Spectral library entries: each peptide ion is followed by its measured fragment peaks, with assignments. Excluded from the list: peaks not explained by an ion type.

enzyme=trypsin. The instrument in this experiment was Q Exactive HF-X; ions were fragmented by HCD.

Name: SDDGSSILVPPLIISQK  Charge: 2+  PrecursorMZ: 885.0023
129.104|100 "y1-H2O",
147.115|46 "y1",
362.210|44 "y3",
375.117|36 "b4",
421.287|50 "int. PPLI",
444.141|38 "b5-H2O",
475.294|54 "y4",
531.172|56 "b6-H2O",
534.373|64 "int. PPLII",
644.258|94 "b7-H2O",
662.272|50 "b7",
757.342|63 "b8-H2O",
775.352|53 "b8",
856.423|40 "b9-H2O",
895.573|999 "y8",
1107.729|176 "y10",
1220.810|37 "y11",
1307.850|37 "y12"
Reliability: firm, 99%

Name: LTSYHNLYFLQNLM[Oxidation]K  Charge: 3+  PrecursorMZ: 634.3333
104.055|86 "M immonium",
110.073|274 "H immonium",
120.083|999 "F immonium",
129.104|307 "y1-H2O",
130.088|119 "y1-NH3",
136.078|856 "Y immonium",
147.115|272 "y1",
187.147|431 "a2",
215.142|249 "b2",
242.153|80 "int. LQ",
261.128|78 "int. LM[Oxidation]",
294.152|259 "y2",
388.165|113 "int. SYH",
407.237|96 "y3",
457.285|132 "y4-CH4SO",
502.209|109 "int. SYHN",
521.282|246 "y4",
585.344|152 "y5-CH4SO",
632.316|212 "y5-NH3",
649.342|347 "y5",
716.345|225 "b6",
762.428|333 "y6",
829.430|285 "b7",
845.502|228 "y7-CH4SO",
894.457|94 "y14++",
909.498|340 "y7",
992.496|234 "b8",
1008.564|80 "y8-CH4SO",
1072.559|125 "y8",
1139.569|178 "b9"
Reliability: firm, 99%